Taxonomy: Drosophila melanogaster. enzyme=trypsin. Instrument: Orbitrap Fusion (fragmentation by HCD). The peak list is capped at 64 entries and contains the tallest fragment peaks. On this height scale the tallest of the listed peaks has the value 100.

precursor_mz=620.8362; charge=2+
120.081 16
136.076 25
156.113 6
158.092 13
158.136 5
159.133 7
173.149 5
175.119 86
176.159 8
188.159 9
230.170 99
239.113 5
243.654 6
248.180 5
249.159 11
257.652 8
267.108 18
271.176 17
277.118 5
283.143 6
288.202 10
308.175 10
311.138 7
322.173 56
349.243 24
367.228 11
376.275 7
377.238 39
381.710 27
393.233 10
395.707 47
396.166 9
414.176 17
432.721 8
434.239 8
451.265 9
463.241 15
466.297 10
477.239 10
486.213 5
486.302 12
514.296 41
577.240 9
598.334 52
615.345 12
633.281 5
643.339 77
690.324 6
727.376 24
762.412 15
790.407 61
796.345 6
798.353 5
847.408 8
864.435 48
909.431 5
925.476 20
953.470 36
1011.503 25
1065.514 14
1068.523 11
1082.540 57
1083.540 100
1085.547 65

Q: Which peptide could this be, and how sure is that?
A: (tmt)-FHEFYIR
Confidence in the match: 99%

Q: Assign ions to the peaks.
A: cleaved tag (230.170), y(1) (175.119), b(3) (643.339), b(4) (790.407), y(4) (598.334), y(6) (864.435), b(4)(2+) (395.707), b(2) (514.296), b(1) (377.238), b(5) (953.470), imm(Y) (136.076), a(1) (349.243), y(5) (727.376), a(5) (925.476), int(HE) (267.108), y(2)-NH3 (271.176), int(HEF) (414.176), imm(F) (120.081), a(4) (762.412), y(1)-NH3 (158.092), a(2) (486.302), a(3) (615.345), b(5)(2+) (477.239), y(2) (288.202), y(3) (451.265), int(HEF-H2O) (396.166), int(HEFY) (577.240), y(6)(2+) (432.721), y(6)-NH3 (847.408), y(3)-NH3 (434.239), int(FY) (311.138), int(FY-CO) (283.143), int(EF) (277.118), int(HE-CO) (239.113)

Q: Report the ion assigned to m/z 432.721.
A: The peak at m/z 432.721 is the ion y(6)(2+), which here means the last 6 residues (HEFYIR), charge 2+.

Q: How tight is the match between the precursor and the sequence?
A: theoretical_mz=620.8374; error=-2.0 ppm.

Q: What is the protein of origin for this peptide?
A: Glutathione synthetase (Gss2, Q86B44), residues 298 to 304 (other genes whose proteins hold it: 2).